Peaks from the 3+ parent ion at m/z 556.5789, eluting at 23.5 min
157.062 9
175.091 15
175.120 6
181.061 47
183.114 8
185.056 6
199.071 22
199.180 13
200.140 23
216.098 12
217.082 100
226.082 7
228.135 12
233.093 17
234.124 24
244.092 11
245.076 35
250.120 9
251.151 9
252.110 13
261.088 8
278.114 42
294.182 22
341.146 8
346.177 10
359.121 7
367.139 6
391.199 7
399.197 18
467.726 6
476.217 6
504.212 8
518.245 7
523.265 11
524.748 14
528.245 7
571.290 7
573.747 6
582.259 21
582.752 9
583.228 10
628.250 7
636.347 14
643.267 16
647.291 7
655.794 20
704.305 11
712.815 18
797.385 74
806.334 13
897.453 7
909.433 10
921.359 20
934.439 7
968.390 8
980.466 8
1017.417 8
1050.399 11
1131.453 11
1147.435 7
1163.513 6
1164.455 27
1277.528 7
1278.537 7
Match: YNILNEDYDEHDK
Chance of being right: 0.99
Other candidates: nothing close
Calculated mass: 1666.7111 Da
Precursor error: +2.3 ppm
Matched intensity: 20%
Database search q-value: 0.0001
Neutral mass: 1666.715 Da
Order not fixed by the main ion series: Y1-N2, H11-K13
Marked peaks: 250.120 a2; 261.088 b2-NH3; 278.114 b2; 391.199 b3; 399.197 y3; 528.245 y4; 643.267 y5; 806.334 y6; 921.359 y7; 1050.399 y8; 1147.435 y9-NH3; 1164.455 y9; 1277.528 y10; 1278.537 y10+i

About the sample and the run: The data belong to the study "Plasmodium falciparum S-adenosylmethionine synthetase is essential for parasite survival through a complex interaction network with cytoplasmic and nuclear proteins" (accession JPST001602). Experimental condition: organism: Plasmodium falciparum; strain: NF54; extract: streptavidin pull-down of biotinylated proteins; method: nanoLC-MS/MS Orbitrap Exploris 480 DDA positive mode. The peptides come from proteins digested with trypsin. For these spectra the fragmentation method was HCD.